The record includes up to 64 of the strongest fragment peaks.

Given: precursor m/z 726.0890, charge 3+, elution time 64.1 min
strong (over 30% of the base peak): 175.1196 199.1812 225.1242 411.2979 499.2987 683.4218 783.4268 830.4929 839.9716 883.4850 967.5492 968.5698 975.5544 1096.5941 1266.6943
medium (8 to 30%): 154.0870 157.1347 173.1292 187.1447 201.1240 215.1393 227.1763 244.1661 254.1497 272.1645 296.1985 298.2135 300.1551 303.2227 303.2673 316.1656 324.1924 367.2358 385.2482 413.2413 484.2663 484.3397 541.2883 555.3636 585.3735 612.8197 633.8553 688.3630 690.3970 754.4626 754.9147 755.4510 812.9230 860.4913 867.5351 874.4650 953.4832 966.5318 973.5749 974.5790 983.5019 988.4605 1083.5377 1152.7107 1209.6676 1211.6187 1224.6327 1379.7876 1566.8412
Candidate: ILK[+56.0262]SLGELGLEHFQAPLVR
P(correct): 0.90
Mods: propionylation on K3 | Chemical formula: C101H166N26O27 | Calculated mass: 2175.2416 Da | Mass error: +1.7 ppm | Matched intensity: 61% | Bonds covered: 14 of 18 | Source protein: Opioid growth factor receptor (OGFR, Q9NZT2) | Position in protein: 216-234 | Precursor neutral mass: 2175.245 Da
Ions assigned: [(173.1292, "internal SL-28"), (175.1196, "y1"), (199.1812, "a2"), (201.1240, "internal SL"), (227.1763, "b2"), (298.2135, "internal LK[+56.0262]"), (300.1551, "internal LGE"), (367.2358, "internal LK[+56.0262]S-18"), (385.2482, "internal LK[+56.0262]S"), (411.2979, "b3"), (413.2413, "internal LGEL"), (555.3636, "y5"), (633.8553, "y11^2"), (683.4218, "y6"), (690.3970, "y12^2"), (754.9147, "y13^2"), (783.4268, "y14^2"), (830.4929, "y7"), (839.9716, "y15^2"), (883.4850, "y16^2"), (966.5318, "y17-18^2"), (967.5492, "y8"), (975.5544, "y17^2"), (1096.5941, "y9"), (1209.6676, "y10"), (1266.6943, "y11"), (1379.7876, "y12")]

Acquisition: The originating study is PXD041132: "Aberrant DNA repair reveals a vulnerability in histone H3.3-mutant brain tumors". The sample was sourced from Homo sapiens. Experimental condition: strain: U2OS; material: cells (histone gel bands from total extract). Protease for the digest: trypsin. Acquisition: HCD on Q Exactive HF.